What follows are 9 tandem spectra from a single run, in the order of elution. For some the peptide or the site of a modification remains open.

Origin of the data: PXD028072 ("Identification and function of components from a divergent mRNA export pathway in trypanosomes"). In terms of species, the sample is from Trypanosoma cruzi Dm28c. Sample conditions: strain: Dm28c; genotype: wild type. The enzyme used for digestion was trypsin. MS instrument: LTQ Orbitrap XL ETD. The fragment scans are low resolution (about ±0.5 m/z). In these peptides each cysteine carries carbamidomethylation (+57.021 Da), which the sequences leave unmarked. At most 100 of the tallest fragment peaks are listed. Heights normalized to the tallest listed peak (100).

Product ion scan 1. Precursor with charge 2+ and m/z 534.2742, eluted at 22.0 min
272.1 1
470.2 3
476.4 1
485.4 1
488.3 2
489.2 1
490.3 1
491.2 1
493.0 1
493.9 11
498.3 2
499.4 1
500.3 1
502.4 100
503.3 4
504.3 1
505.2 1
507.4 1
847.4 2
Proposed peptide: no confident match

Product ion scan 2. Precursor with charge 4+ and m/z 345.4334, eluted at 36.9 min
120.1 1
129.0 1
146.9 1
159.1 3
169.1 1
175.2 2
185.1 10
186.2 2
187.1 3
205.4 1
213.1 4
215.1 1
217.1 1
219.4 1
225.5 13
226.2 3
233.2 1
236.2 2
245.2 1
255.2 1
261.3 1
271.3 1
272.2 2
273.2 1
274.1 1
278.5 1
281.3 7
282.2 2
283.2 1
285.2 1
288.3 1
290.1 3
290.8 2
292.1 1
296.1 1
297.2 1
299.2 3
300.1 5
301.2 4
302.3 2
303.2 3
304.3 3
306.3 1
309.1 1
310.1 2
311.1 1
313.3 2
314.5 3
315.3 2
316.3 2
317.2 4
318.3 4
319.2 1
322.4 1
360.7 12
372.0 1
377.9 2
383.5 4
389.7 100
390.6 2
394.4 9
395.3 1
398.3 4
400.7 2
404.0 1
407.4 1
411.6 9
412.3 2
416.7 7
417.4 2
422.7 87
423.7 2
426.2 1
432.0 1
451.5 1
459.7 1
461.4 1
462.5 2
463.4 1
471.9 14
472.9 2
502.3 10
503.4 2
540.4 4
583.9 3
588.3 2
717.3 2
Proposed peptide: LVSHFTDEFKR 99%
Modified residues: none; Calculated monoisotopic mass: 1377.7041 Da; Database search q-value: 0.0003
Assigned peaks:
mz,ion
389.7,y9(3+)
422.7,y10(3+)
471.9,y7(2+)
225.5,y3(2+)
360.7,y8(3+)
185.1,a2
300.1,b3
213.1,b2
398.3,y6(2+)
540.4,y8(2+)
583.9,y9(2+)
303.2,y2
175.2,y1

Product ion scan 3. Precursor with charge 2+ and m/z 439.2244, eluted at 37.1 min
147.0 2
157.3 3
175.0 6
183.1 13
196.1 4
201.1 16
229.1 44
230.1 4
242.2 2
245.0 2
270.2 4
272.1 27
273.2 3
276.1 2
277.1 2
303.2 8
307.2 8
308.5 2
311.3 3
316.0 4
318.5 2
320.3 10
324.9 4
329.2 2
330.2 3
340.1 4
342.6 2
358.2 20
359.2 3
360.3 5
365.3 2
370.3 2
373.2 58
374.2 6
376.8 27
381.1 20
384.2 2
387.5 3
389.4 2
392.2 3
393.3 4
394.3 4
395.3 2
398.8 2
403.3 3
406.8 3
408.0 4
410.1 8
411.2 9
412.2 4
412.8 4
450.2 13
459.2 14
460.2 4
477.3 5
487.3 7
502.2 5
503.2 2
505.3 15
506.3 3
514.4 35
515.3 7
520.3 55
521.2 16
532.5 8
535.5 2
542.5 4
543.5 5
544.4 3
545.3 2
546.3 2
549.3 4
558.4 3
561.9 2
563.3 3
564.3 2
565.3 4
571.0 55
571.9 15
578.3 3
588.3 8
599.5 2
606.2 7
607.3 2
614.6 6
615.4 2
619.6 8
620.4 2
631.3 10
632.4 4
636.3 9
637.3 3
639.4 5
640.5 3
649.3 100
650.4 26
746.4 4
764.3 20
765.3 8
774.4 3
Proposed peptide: LDEFTPR 99%
Modified residues: none; Calculated monoisotopic mass: 876.4341 Da; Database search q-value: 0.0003
Assigned peaks:
mz,ion
649.3,y5
373.2,y3
520.3,y4
229.1,b2
272.1,y2
650.4,y5 iso1
358.2,b3
764.3,y6
521.2,y4 iso1
201.1,a2
505.3,b4
631.3,y5-18
588.3,b5-18
765.3,y6 iso1
606.2,b5
487.3,b4-18
175.0,y1
374.2,y3 iso1
502.2,y4-18
632.4,y5-18 iso1
340.1,b3-18
359.2,b3 iso1
506.3,b4 iso1
330.2,a3
607.3,b5 iso1

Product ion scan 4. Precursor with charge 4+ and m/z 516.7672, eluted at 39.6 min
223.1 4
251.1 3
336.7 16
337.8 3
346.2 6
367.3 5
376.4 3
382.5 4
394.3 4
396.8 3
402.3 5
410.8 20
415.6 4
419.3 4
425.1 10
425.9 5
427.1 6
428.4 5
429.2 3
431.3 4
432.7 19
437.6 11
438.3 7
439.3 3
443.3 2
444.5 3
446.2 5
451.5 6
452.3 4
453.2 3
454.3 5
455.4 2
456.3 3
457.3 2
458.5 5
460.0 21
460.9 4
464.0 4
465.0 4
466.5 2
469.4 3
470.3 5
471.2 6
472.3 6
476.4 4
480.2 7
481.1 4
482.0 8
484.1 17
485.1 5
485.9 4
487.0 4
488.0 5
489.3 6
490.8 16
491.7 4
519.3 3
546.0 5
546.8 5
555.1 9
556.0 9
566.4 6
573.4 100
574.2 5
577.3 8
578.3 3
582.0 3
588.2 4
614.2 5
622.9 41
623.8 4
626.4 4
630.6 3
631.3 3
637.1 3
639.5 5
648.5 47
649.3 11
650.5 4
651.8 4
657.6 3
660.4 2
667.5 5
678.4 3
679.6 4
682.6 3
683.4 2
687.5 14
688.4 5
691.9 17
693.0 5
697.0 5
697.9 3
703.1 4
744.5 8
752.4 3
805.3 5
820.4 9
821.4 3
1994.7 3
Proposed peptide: SHAAPLNEVTQEDLRVER 99%
Modified residues: none; Calculated monoisotopic mass: 2063.0396 Da; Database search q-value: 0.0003
Assigned peaks:
mz,ion
573.4,y9(2+)
622.9,y10(2+)
460.0,b9(2+)
410.8,b8(2+)
490.8,y12-18(3+)
336.7,y5(2+)
687.5,y11(2+)
555.1,b15(3+)
820.4,b8
577.3,b6
639.5,b12(2+)
367.3,b4
697.0,b13(2+)
446.2,b5-18
821.4,b8 iso1
578.3,b6 iso1

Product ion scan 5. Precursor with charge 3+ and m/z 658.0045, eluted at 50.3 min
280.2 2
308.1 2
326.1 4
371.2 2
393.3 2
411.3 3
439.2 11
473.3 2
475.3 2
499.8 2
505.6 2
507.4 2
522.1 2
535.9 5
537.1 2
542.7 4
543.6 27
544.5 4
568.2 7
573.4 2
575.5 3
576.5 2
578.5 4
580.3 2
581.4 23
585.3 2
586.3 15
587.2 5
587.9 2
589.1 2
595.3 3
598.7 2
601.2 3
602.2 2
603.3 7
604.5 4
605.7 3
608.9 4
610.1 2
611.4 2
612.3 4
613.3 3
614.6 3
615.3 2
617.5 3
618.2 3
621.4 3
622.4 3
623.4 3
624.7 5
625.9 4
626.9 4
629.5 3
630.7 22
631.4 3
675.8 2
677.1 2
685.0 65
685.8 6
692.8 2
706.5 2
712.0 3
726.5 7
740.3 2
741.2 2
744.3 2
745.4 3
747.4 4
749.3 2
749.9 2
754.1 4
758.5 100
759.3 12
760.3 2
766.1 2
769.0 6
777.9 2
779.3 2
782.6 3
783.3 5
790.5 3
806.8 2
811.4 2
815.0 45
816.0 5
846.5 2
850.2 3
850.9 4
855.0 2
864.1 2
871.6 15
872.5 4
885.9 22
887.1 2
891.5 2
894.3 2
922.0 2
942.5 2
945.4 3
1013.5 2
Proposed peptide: ETLLM(+15.99)VNAAAMAHQTLNK 98%
Modified residues: oxidation on M5; Calculated monoisotopic mass: 1970.9918 Da; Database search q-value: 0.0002
Assigned peaks:
mz,ion
758.5,y14(2+)
685.0,y13(2+)
815.0,y15(2+)
543.6,y15(3+)
581.4,b11(2+) or y16(3+)
586.3,b5-18 or y5-17
871.6,y16(2+)
439.2,b4-18
603.3,y5
942.5,y8

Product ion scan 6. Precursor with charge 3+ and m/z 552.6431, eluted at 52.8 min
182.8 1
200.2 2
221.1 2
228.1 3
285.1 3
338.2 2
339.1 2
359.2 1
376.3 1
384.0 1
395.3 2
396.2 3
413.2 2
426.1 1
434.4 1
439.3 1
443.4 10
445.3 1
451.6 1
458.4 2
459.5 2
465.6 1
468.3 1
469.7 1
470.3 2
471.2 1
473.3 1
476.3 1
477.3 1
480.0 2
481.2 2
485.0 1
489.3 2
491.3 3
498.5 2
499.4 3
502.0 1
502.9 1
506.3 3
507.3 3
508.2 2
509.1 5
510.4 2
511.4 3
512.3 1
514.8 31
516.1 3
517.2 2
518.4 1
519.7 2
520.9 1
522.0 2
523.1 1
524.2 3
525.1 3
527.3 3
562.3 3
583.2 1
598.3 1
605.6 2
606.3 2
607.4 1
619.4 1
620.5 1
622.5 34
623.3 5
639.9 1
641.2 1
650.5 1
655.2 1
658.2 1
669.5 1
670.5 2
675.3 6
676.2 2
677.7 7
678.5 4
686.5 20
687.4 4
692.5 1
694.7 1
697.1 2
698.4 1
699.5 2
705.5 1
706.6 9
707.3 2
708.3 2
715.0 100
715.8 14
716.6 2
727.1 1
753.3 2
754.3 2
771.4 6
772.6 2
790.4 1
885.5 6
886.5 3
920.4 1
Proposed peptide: GGLGQMNIPILADKTK 99%
Modified residues: none; Calculated monoisotopic mass: 1654.9076 Da; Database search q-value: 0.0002
Assigned peaks:
mz,ion
715.0,y13(2+)
622.5,y11(2+)
514.8,y14(3+)
686.5,y12(2+)
443.4,y8(2+)
706.6,y13-17(2+)
885.5,y8
675.3,y6
886.5,y8 iso1
396.2,b5-17
228.1,b3
562.3,y5
285.1,b4
676.2,y6 iso1
413.2,b5
754.3,b8-17

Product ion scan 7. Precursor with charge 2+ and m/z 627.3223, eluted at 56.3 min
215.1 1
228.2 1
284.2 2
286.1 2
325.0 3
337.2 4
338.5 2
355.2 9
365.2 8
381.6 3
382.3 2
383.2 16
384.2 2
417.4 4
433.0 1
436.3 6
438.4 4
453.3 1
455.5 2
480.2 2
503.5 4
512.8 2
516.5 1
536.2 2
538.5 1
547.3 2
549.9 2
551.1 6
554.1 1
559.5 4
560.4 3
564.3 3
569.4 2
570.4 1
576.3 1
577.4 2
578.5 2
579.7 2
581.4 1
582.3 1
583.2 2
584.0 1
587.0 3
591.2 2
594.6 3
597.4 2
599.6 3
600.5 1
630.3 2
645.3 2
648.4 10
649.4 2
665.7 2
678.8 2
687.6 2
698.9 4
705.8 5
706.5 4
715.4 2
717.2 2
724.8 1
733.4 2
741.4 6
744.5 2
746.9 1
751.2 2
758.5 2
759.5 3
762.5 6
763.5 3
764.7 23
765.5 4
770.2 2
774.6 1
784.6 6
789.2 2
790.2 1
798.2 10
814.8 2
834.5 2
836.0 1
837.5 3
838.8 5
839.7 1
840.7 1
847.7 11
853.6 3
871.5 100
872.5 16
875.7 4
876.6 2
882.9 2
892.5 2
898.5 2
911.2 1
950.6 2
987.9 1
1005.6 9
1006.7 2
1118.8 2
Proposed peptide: (-17.03)-QATVPEEVLER 99%
Modified residues: cyclisation to pyroglutamate on the N-terminus; Calculated monoisotopic mass: 1252.6299 Da; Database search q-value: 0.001
Assigned peaks:
mz,ion
871.5,y7
383.2,b4
872.5,y7 iso1
355.2,a4
365.2,b4-18
436.3,y7(2+)
417.4,y3
853.6,y7-18
837.5,b8
286.1,y2-18
284.2,b3
384.2,b4 iso1

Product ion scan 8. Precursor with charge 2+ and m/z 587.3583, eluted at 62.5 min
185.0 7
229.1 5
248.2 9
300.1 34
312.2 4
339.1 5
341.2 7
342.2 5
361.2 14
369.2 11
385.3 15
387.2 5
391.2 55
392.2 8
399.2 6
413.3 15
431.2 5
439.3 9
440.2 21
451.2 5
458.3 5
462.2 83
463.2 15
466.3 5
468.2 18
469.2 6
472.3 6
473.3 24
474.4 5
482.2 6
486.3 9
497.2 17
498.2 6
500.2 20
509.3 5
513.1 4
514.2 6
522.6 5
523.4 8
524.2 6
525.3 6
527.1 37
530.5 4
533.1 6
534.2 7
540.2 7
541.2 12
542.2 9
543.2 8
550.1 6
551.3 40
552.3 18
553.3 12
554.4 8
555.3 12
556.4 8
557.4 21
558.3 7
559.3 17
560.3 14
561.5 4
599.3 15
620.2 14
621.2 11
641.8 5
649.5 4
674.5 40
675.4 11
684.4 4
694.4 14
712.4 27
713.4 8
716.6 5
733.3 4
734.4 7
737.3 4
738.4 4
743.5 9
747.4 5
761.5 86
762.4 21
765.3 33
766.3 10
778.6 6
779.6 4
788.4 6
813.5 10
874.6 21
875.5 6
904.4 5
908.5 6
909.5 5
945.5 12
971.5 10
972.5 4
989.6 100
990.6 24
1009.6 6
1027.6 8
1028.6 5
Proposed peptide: AIDLSVLTLTK 99%
Modified residues: none; Calculated monoisotopic mass: 1172.7016 Da; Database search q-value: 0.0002
Assigned peaks:
mz,ion
989.6,y9
761.5,y7
462.2,y4
674.5,y6
300.1,b3
712.4,b7
990.6,y9 iso1
557.4,y5-18
762.4,y7 iso1
874.6,y8
500.2,b5
413.3,b4
463.2,y4 iso1
599.3,b6
385.3,a4
361.2,y3
694.4,b7-18
675.4,y6 iso1
813.5,b8
248.2,y2
743.5,y7-18
713.4,b7 iso1
1027.6,b10
908.5,b9-18
482.2,b5-18
472.3,a5
875.5,y8 iso1
1009.6,b10-18
1028.6,b10 iso1
909.5,b9-18 iso1
684.4,a7

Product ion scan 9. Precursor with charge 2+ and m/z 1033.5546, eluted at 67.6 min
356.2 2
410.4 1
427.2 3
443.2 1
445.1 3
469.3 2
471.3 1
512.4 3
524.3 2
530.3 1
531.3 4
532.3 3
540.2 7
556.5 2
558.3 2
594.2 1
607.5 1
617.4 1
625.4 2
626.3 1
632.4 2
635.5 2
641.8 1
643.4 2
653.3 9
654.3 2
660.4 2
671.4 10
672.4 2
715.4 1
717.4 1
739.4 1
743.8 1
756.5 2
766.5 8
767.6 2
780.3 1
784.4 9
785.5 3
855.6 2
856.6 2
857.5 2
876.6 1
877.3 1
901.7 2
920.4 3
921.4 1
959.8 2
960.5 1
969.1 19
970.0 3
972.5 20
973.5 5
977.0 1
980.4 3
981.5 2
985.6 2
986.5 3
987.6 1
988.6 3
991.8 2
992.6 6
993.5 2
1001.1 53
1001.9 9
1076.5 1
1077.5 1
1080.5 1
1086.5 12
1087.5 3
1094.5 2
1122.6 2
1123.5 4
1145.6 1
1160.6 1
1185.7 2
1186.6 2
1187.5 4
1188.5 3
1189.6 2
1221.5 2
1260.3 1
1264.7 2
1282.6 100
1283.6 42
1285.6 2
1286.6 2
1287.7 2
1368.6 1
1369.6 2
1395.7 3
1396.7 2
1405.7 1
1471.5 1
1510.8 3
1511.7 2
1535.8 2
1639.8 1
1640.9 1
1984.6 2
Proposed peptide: LISLEDIPVNPEETDIIR 99%
Modified residues: none; Calculated monoisotopic mass: 2065.0943 Da; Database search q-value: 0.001
Assigned peaks:
mz,ion
1282.6,y11
1283.6,y11 iso1
972.5,y8
1086.5,y9
671.4,b6
653.3,b6-18
784.4,b7
766.5,b7-18
973.5,y8 iso1
920.4,y16(2+)
427.2,b4
1395.7,y12
1510.8,y13
785.5,b7 iso1
980.4,b9
1087.5,y9 iso1
672.4,b6 iso1
1094.5,b10
756.5,a7
654.3,b6-18 iso1
767.6,b7-18 iso1
1511.7,y13 iso1
1396.7,y12 iso1
981.5,b9 iso1